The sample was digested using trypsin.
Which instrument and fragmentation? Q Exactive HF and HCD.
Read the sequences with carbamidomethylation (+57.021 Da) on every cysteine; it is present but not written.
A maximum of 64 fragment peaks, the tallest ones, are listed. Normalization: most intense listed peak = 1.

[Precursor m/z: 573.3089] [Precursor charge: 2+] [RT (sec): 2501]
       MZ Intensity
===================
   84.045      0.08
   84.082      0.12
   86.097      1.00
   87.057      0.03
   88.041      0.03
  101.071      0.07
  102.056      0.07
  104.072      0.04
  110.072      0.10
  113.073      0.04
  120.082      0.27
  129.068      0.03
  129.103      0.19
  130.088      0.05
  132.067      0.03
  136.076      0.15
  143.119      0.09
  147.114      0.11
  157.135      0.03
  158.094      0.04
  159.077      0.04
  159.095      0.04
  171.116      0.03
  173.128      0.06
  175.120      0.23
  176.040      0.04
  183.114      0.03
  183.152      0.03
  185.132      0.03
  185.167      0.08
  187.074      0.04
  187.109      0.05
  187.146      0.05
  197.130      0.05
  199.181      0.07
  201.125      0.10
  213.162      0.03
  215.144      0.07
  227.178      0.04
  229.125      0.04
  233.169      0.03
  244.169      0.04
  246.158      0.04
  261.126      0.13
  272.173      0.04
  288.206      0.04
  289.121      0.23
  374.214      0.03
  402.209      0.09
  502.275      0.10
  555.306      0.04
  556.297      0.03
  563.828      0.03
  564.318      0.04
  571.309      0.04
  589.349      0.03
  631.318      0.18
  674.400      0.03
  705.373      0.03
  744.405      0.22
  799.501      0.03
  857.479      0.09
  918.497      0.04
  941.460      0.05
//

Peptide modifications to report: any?
Yes, it has formylation on the N-terminus and oxidation on M1.

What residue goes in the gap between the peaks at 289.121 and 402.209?
Observed 113.088, residue mass 113.084, matched to leucine or isoleucine (L/I).

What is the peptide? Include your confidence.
{"[+27.9949]-M[+15.9949]ILLEVNNR": "90%"}

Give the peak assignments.
  175.12 y(1) +R
  502.28 y(4) +VNN
  631.32 y(5) +E
  744.41 y(6) +L
  857.48 y(7) +L
  176.04 b(1) +[+27.9949]-M[+15.9949]
  289.12 b(2) +I
  402.21 b(3) +L
  158.09 y(1)-NH3
  261.13 a(2)
  374.21 a(3)
  199.18 int. IL-CO
  227.18 int. IL
  84.05 imm(E-H2O)
  86.10 imm(L/I)
  87.06 imm(N)
  102.06 imm(E)

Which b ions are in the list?
b1, b2 and b3.

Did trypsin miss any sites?
Zero.